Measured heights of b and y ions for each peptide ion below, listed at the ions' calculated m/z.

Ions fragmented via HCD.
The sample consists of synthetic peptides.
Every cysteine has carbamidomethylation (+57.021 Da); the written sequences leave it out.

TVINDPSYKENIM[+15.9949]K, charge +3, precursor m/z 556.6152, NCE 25
201.123 (21) "b2"
314.207 (1) "b3"
543.277 (2) "b5"
563.284 (22) "y9++"
620.798 (4) "y10++"
677.819 (17) "y11++"
734.361 (100) "y12++"
783.895 (3) "y13++"
1125.561 (1) "y9"

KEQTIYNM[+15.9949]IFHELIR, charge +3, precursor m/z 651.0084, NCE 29
175.119 (33) "y1"
258.145 (13) "b2"
288.203 (7) "y2"
334.198 (20) "y5++"
386.203 (13) "b3"
401.287 (20) "y3"
407.732 (27) "y6++"
439.224 (13) "b7++"
512.742 (33) "b8++"
530.330 (40) "y4"
537.792 (13) "y8++"
594.813 (20) "y9++"
600.335 (27) "b5"
667.389 (93) "y5"
676.345 (47) "y10++"
711.348 (7) "b11++"
732.887 (20) "y11++"
763.398 (20) "b6"
783.411 (33) "y12++"
814.457 (100) "y6"
847.440 (33) "y13++"
877.441 (27) "b7"
911.961 (47) "y14++"
927.541 (33) "y7"
1024.477 (13) "b8"
1074.576 (7) "y8"
1137.561 (7) "b9"
1188.619 (13) "y9"
1351.683 (7) "y10"

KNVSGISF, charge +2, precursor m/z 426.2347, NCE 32
166.086 (100) "y1"
243.145 (5) "b2"
253.118 (57) "y2"
342.214 (8) "b3"
366.202 (2) "y3"
429.246 (5) "b4"
486.267 (21) "b5"
599.351 (24) "b6"
686.383 (9) "b7"

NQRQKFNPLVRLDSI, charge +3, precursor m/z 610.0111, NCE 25
401.720 (67) "b6++"
456.779 (100) "y8++"
458.741 (67) "b7++"
702.414 (33) "y6"
912.551 (100) "y8"

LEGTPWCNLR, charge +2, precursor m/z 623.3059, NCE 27
175.119 (3) "y1"
243.134 (35) "b2"
300.155 (9) "b3"
401.203 (16) "b4"
402.246 (2) "y3"
423.208 (39) "y6++"
473.732 (3) "y7++"
502.243 (2) "y8++"
562.277 (7) "y4"
566.764 (1) "y9++"
748.356 (8) "y5"
845.409 (100) "y6"
946.456 (5) "y7"
1003.478 (39) "y8"
1132.520 (5) "y9"

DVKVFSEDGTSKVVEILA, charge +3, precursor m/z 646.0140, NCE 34
203.139 (100) "y2"
215.103 (13) "b2"
316.223 (2) "y3"
343.198 (19) "b3"
442.266 (54) "b4"
445.266 (2) "y4"
460.722 (2) "b8++"
489.232 (2) "b9++"
589.334 (33) "b5"
630.838 (2) "y12++"
647.320 (7) "b12++"
674.354 (2) "y13++"
676.366 (8) "b6"
696.854 (33) "b13++"
746.388 (26) "b14++"
747.888 (2) "y14++"
797.422 (9) "y15++"
805.409 (10) "b7"
810.909 (64) "b15++"
867.451 (24) "b16++"
920.436 (11) "b8"
977.457 (3) "b9"
1078.505 (8) "b10"
1165.537 (9) "b11"
1293.632 (5) "b12"
1392.701 (2) "b13"

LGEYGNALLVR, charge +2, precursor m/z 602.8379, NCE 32
171.113 (33) "b2"
175.119 (14) "y1"
274.187 (11) "y2"
300.155 (31) "b3"
387.271 (20) "y3"
453.264 (5) "y8++"
463.219 (2) "b4"
500.355 (23) "y4"
571.393 (22) "y5"
685.436 (22) "y6"
705.320 (1) "b7"
742.457 (100) "y7"
818.404 (1) "b8"
905.520 (81) "y8"
1034.563 (17) "y9"
1091.584 (60) "y10"

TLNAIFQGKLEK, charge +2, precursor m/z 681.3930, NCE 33
147.113 (30) "y1"
215.139 (55) "b2"
276.155 (3) "y2"
329.182 (35) "b3"
389.239 (12) "y3"
400.219 (45) "b4"
425.245 (15) "y7++"
481.787 (6) "y8++"
513.303 (4) "b5"
517.334 (7) "y4"
630.869 (2) "y11++"
702.414 (19) "y6"
849.483 (100) "y7"
962.567 (42) "y8"
1033.604 (26) "y9"
1147.647 (48) "y10"
1215.673 (3) "b11"

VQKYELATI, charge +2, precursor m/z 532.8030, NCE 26
132.102 (35) "y1"
228.134 (47) "b2"
233.150 (100) "y2"
304.187 (8) "y3"
356.229 (3) "b3"
381.213 (4) "b6++"
416.732 (11) "b7++"
467.256 (28) "b8++"
483.269 (4) "y8++"
519.293 (4) "b4"
546.313 (2) "y5"
648.335 (11) "b5"
709.377 (3) "y6"
761.419 (23) "b6"
832.456 (70) "b7"
837.472 (62) "y7"
933.504 (32) "b8"
965.530 (15) "y8"

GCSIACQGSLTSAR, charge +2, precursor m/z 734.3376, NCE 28
175.119 (6) "y1"
218.059 (16) "b2"
246.156 (5) "y2"
305.091 (28) "b3"
333.188 (15) "y3"
418.175 (7) "b4"
434.236 (18) "y4"
489.213 (6) "b5"
490.235 (7) "y9++"
525.753 (6) "y10++"
547.320 (8) "y5"
582.296 (4) "y11++"
625.812 (5) "y12++"
634.352 (11) "y6"
649.243 (3) "b6"
691.373 (50) "y7"
705.827 (1) "y13++"
777.302 (3) "b7"
819.432 (34) "y8"
834.323 (1) "b8"
979.463 (71) "y9"
1034.439 (3) "b10"
1050.500 (100) "y10"
1135.487 (1) "b11"
1163.584 (13) "y11"
1250.616 (17) "y12"

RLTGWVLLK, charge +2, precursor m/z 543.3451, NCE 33
147.113 (49) "y1"
260.197 (38) "y2"
307.674 (8) "b5++"
357.208 (6) "b6++"
371.240 (1) "b3"
373.281 (12) "y3"
413.750 (3) "b7++"
428.262 (3) "b4"
472.349 (2) "y4"
614.341 (38) "b5"
713.409 (100) "b6"
816.498 (2) "y7"
826.493 (100) "b7"
929.582 (1) "y8"
939.577 (34) "b8"

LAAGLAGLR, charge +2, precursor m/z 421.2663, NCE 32
175.119 (10) "y1"
185.128 (42) "b2"
256.166 (3) "b3"
265.176 (1) "y5++"
288.203 (1) "y2"
313.187 (5) "b4"
345.224 (10) "y3"
416.262 (26) "y4"
529.346 (9) "y5"
586.367 (40) "y6"
657.404 (100) "y7"
728.441 (41) "y8"

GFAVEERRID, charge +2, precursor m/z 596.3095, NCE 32
134.045 (12) "y1"
205.097 (44) "b2"
247.129 (9) "y2"
276.134 (58) "b3"
344.690 (35) "y5++"
375.203 (12) "b4"
403.230 (9) "y3"
458.746 (8) "y7++"
473.249 (100) "b8++"
494.265 (16) "y8++"
529.791 (37) "b9++"
559.331 (22) "y4"
567.799 (8) "y9++"
633.288 (6) "b6"
688.374 (5) "y5"
789.389 (5) "b7"
916.485 (6) "y7"

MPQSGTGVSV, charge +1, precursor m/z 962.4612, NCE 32
205.118 (20) "y2"
229.101 (27) "b2"
304.187 (5) "y3"
357.159 (100) "b3"
361.208 (5) "y4"
444.191 (71) "b4"
462.256 (7) "y5"
501.213 (36) "b5"
519.277 (7) "y6"
602.260 (40) "b6"
606.309 (20) "y7"
659.282 (52) "b7"
734.368 (9) "y8"
758.350 (68) "b8"
831.421 (72) "y9"
845.382 (17) "b9"